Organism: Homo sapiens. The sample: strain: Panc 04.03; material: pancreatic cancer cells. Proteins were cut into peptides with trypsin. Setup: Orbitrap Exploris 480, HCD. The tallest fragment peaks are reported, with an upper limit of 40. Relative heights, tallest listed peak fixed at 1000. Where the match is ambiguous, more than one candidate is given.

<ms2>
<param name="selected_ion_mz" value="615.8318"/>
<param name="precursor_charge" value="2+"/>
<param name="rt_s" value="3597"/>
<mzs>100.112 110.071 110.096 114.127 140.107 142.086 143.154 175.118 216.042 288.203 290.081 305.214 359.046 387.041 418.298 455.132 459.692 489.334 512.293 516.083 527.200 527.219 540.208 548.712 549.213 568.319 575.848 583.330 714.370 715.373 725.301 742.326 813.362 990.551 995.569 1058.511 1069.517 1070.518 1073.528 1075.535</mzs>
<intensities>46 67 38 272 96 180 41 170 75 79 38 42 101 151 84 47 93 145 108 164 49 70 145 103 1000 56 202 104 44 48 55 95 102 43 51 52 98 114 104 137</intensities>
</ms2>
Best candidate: (+304.21)-LAPY(+79.97)NIR
Confidence in the match: almost certain
Molecular formula: C47[13C]7H89N12[15N]2O16P | Calculated monoisotopic mass: 1229.6494 Da | Share of listed intensity explained: 18% | Bond coverage: 4 of 6 | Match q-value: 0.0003 | Protein match: Zinc finger protein 185 (ZNF185, O15231) | Residues: 144-150 | Stretches of unproven order: P3-N5
Marked peaks: 175.12 -> y1 | 216.04 -> imm(Y(ph)) | 288.20 -> y2 | 305.21 -> intact tag | 418.30 -> b1 | 489.33 -> b2 | 725.30 -> y5-NH3 | 742.33 -> y5 | 813.36 -> y6